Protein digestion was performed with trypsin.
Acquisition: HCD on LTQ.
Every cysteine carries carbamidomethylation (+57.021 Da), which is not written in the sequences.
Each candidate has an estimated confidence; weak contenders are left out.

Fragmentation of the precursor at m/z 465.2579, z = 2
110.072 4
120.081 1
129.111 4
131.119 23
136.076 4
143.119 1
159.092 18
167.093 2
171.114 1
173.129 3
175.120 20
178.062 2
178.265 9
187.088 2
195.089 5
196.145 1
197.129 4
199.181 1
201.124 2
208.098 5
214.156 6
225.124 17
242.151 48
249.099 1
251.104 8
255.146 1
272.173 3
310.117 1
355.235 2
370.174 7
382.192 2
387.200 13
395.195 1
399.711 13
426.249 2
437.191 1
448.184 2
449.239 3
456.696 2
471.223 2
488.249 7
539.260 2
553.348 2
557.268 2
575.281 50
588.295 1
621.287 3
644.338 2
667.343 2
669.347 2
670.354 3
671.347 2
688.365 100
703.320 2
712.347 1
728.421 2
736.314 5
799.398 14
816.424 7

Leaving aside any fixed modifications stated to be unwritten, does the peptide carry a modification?
No reportable modification.

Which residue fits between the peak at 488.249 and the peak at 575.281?
Observed difference: 87.032. Matching residue: serine (S). Residue mass: 87.032.

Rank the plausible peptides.
LQISTPDR, confident

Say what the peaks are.
int IS-CO (173.13); y1 (175.12); int IS (201.12); a2 (214.16); b2-NH3 (225.12); b2 (242.15); b3 (355.24); y3-NH3 (370.17); y3 (387.20); y7-H2O++ (399.71); y4-NH3 (471.22); y4 (488.25); y5-H2O (557.27); y5 (575.28); y6-H2O (670.35); y6 (688.37); y7-NH3 (799.40); y7 (816.42)

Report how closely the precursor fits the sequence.
Using the theoretical m/z of 465.2562, one obtains an error of +3.7 ppm.

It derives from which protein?
Beta-1,2-glucan production associated transmembrane protein (ndvB, Q2K345), residues 2344 to 2351.

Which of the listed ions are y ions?
y1, y3, y4, y5, y6 and y7.